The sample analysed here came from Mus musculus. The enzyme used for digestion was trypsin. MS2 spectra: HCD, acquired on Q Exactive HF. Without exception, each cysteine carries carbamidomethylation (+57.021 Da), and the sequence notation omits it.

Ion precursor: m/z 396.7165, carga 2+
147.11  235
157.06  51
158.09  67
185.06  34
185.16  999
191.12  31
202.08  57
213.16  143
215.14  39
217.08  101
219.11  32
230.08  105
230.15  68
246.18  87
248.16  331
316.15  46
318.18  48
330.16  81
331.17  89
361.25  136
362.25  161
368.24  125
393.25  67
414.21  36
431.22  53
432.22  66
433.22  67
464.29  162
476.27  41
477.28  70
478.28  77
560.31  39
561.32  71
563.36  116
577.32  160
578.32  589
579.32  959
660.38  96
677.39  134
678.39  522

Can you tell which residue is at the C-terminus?
Lysine (K).

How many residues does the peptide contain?
Peptide length = 8 residues.

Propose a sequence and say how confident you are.
- GGDVAFVK, firm

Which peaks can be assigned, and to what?
147.11 is y1, 246.18 is y2, 393.25 is y3, 464.29 is y4, 563.36 is y5, 230.08 is b3, 202.08 is a3, 318.18 is internal VAF

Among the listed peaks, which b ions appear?
b3.

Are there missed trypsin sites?
No site was missed.

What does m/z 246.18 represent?
The ion at m/z 246.18 is y2, corresponding to the last 2 residues (VK), charge 1+.